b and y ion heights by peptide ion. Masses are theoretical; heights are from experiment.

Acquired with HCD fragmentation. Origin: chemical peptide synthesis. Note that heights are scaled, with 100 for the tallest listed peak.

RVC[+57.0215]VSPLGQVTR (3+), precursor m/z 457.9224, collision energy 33
175.119 16 = y1+
208.607 10 = b3++
252.150 1 = y4++
256.177 6 = b2+
258.142 1 = b4++
276.167 10 = y2+
280.661 1 = y5++
301.658 33 = b5++
350.184 4 = b6++
375.235 18 = y3+
385.730 13 = y7++
406.726 1 = b7++
416.207 36 = b3+
429.246 1 = y8++
435.237 1 = b8++
503.294 13 = y4+
515.276 27 = b4+
560.315 100 = y5+
602.308 57 = b5+
673.399 25 = y6+
699.361 1 = b6+
770.452 36 = y7+
812.445 3 = b7+
857.484 2 = y8+
869.466 2 = b8+
997.525 1 = b9+

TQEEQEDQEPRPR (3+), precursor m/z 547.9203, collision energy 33
175.119 12 = y1+
230.114 27 = b2+
263.166 10 = y4++
272.172 6 = y2+
359.156 9 = b3+
391.717 20 = y6++
449.230 14 = y7++
513.752 14 = y8++
525.326 11 = y4+
577.781 25 = y9++
642.302 36 = y10++
706.824 100 = y11++

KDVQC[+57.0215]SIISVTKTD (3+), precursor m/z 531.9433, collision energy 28
134.045 25 = y1+
235.092 4 = y2+
236.132 3 = b4++
316.147 5 = b5++
325.671 6 = y6++
359.663 10 = b6++
363.187 13 = y3+
382.213 16 = y7++
416.205 5 = b7++
464.235 45 = y4+
471.256 7 = b4+
472.747 4 = b8++
516.263 7 = b9++
563.304 31 = y5+
631.287 8 = b5+
650.336 100 = y6+
718.319 44 = b6+
763.420 53 = y7+
831.403 79 = b7+
876.504 3 = y8+
944.487 11 = b8+
1031.519 3 = b9+
1231.635 2 = b11+

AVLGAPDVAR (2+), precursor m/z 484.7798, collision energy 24
171.113 56 = b2+
175.119 5 = y1+
279.156 25 = y5++
284.197 11 = b3+
314.674 12 = y6++
341.218 9 = b4+
345.224 7 = y3+
399.727 38 = y8++
412.255 10 = b5+
557.304 81 = y5+
628.341 13 = y6+
685.363 100 = y7+
798.447 78 = y8+

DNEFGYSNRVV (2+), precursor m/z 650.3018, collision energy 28
118.086 2 = y1+
217.155 3 = y2+
230.077 49 = b2+
359.120 55 = b3+
369.201 1 = y6++
373.256 3 = y3+
471.246 3 = y8++
487.299 10 = y4+
506.188 6 = b4+
535.767 1 = y9++
542.228 5 = b9++
563.210 4 = b5+
574.331 45 = y5+
591.762 1 = b10++
726.273 2 = b6+
737.394 24 = y6+
794.416 100 = y7+
813.305 1 = b7+
941.484 55 = y8+
1070.526 11 = y9+
1083.449 4 = b9+
1182.517 1 = b10+

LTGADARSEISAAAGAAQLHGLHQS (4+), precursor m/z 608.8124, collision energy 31
106.050 12 = y1+
186.087 2 = y3++
215.139 81 = b2+
234.108 27 = y2+
271.140 11 = y5++
272.160 3 = b3+
339.670 11 = y6++
343.198 2 = b4+
371.167 35 = y3+
396.212 4 = y7++
451.222 20 = b9++
460.241 5 = y8++
484.251 4 = y4+
495.759 16 = y9++
507.764 10 = b10++
531.278 13 = y10++
541.273 37 = y5+
551.280 15 = b11++
559.789 59 = y11++
586.799 12 = b12++
595.307 46 = y12++
622.318 5 = b13++
630.826 36 = y13++
631.326 23 = b20+++
650.333 10 = b21+++
659.008 15 = y20+++
666.344 19 = y14++
678.332 58 = y6+
697.351 18 = y21+++
709.860 17 = y15++
721.030 12 = y22+++
740.037 100 = y23+++
773.719 55 = y24+++
776.400 5 = b24+++
791.416 34 = y7+
901.437 32 = b9+
919.474 20 = y8+
990.512 38 = y9+
1014.521 11 = b10+
1061.549 5 = y10+
1101.553 13 = b11+
1118.570 32 = y11+
1172.591 6 = b12+
1189.607 17 = y12+

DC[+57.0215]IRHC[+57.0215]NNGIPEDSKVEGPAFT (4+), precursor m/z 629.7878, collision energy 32
120.066 48 = y1+
228.108 1 = b5+++
267.134 15 = y2+
276.065 4 = b2+
341.658 1 = b5++
421.673 2 = b6++
435.224 1 = y4+
468.245 1 = y9++
478.695 4 = b7++
492.245 2 = y5+
535.716 14 = b8++
545.250 3 = b4+
564.227 100 = b9++
620.769 41 = b10++
682.309 4 = b5+
694.642 2 = b18+++
733.817 2 = b12++
791.330 5 = b13++
834.846 3 = b14++
898.894 2 = b15++
1127.447 2 = b9+
1240.531 7 = b10+

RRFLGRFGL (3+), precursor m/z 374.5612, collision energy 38
132.102 66 = y1+
157.108 51 = b2++
189.123 10 = y2+
315.695 19 = b5++
336.192 9 = y3+
492.293 9 = y4+
549.314 100 = y5+
630.383 33 = b5+
662.398 21 = y6+

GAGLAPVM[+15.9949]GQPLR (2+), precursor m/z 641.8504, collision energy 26
129.066 1 = b2+
175.119 3 = y1+
186.087 5 = b3+
299.171 12 = b4+
370.208 29 = b5+
385.256 9 = y3+
457.250 53 = y8++
492.768 28 = y9++
513.314 1 = y4+
549.310 2 = y10++
566.330 1 = b7+
570.336 5 = y5+
577.821 3 = y11++
713.365 1 = b8+
717.371 5 = y6+
770.387 1 = b9+
816.440 3 = y7+
898.445 3 = b10+
913.492 100 = y8+
984.530 28 = y9+
1097.614 1 = y10+
1108.582 1 = b12+
1154.635 1 = y11+

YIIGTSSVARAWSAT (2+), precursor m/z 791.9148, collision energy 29
120.066 7 = y1+
191.103 5 = y2+
277.155 100 = b2+
390.239 8 = b3+
447.260 6 = b4+
464.214 1 = y4+
524.793 2 = b10++
548.308 2 = b5+
560.311 2 = b11++
653.351 1 = b12++
653.841 5 = y13++
691.352 10 = y6+
696.867 4 = b13++
710.383 1 = y14++
762.389 23 = y7+
861.458 14 = y8+
948.490 27 = y9+
1035.522 40 = y10+
1048.579 6 = b10+
1119.616 8 = b11+
1136.569 22 = y11+
1193.591 84 = y12+
1305.695 10 = b12+
1306.675 66 = y13+
1392.727 3 = b13+

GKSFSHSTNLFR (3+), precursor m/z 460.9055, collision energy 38
175.119 60 = y1+
186.124 32 = b2+
322.187 14 = y2+
322.661 5 = b6++
366.177 4 = b7++
420.224 5 = b4+
435.271 14 = y3+
437.730 30 = y7++
481.246 23 = y8++
549.314 27 = y4+
554.780 5 = y9++
598.296 14 = y10++
650.362 45 = y5+
737.394 100 = y6+
874.453 20 = y7+
961.485 29 = y8+

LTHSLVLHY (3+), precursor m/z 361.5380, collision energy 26
182.081 10 = y1+
220.119 2 = b4++
266.150 2 = y4++
319.140 39 = y2+
352.198 6 = b3+
432.224 26 = y3+
434.737 23 = y7++
439.230 13 = b4+
451.266 2 = b8++
485.261 100 = y8++
531.293 22 = y4+
552.314 9 = b5+
644.377 7 = y5+
651.382 21 = b6+
731.409 46 = y6+
764.466 3 = b7+